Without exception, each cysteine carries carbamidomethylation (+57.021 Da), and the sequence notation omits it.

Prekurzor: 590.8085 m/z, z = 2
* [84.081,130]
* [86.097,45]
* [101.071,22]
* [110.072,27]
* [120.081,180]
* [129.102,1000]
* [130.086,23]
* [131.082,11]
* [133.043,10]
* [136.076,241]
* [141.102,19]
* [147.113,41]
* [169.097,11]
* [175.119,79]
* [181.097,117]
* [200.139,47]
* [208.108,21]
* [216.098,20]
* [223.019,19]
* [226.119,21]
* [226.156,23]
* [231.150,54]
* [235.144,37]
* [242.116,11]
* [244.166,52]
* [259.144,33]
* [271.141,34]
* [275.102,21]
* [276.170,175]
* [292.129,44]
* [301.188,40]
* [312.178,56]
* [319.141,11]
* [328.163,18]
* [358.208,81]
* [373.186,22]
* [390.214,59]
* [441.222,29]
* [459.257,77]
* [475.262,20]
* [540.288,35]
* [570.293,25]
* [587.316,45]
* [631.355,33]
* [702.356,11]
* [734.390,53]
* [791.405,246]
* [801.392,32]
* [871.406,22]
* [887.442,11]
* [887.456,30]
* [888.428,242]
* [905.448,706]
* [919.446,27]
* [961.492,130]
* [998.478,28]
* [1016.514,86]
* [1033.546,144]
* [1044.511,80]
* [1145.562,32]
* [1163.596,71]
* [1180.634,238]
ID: FKNGFQTGGPK 99%
Modified residues: none | Theoretical neutral mass: 1179.6037 Da | Precursor error: -1.0 ppm | Share of listed intensity explained: 66% | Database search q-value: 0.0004 | Protein: Ribosomal protein L37 (BJF96_g8757, A0A2J8F9L4) | Protein's organism: Verticillium dahliae | Neutral mass: 1179.602 Da | Order not shown by the fragments: none
Peak identities:
129.10,y1-H2O
905.45,y9
791.41,y8
888.43,y9-NH3
120.08,F immonium
276.17,b2
1033.55,y10
84.08,K-NH3 immonium
358.21,y4
459.26,y5
390.21,b3
734.39,y7
244.17,y2
587.32,y6
147.11,y1
301.19,y3
259.14,b2-NH3
919.45,b9-H2O
570.29,y6-NH3
130.09,y1-NH3
226.16,y2-H2O
101.07,Q immonium
373.19,b3-NH3
216.10,int. TGG
887.44,y9-H2O
319.14,int. NGF

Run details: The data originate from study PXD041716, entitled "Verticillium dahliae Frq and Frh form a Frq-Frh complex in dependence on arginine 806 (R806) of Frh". This one is from Verticillium dahliae JR2. The sample: strain: JR2; material: mycelium; medium: simulated xylem medium; time: 2 days; extract: GFP pull-down eluate. enzyme=trypsin. Spectra were acquired on Q Exactive HF. Processing: isotope clusters collapsed and converted to charge 1; other peaks left as measured.